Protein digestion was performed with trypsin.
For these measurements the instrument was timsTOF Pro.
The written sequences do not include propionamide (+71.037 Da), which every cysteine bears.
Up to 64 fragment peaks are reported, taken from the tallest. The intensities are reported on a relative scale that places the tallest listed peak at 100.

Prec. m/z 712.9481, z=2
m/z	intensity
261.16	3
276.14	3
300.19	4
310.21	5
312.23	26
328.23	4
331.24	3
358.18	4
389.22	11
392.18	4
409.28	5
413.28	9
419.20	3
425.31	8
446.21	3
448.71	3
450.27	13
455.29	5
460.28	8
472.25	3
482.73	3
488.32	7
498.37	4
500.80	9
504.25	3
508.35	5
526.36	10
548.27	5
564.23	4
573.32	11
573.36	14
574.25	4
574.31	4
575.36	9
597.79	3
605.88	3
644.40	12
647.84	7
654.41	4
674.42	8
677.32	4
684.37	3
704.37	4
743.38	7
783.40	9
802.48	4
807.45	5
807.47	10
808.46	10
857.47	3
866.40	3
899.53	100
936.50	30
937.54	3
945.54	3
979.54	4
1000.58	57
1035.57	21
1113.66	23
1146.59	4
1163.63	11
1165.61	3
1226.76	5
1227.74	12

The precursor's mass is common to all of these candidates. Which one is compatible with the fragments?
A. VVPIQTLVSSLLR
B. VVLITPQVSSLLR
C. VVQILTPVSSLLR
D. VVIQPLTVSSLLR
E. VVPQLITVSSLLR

Answer: B

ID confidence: 0.99
Fragment assignments:
312.23 → b3
328.23 → int. LIT
425.31 → b4
450.27 → y8++
488.32 → y4
498.37 → a5
500.80 → y9++
508.35 → b5-H2O
526.36 → b5
575.36 → y5
654.41 → y12-H2O++
674.42 → y6
802.48 → y7
899.53 → y8
1000.58 → y9
1113.66 → y10
1226.76 → y11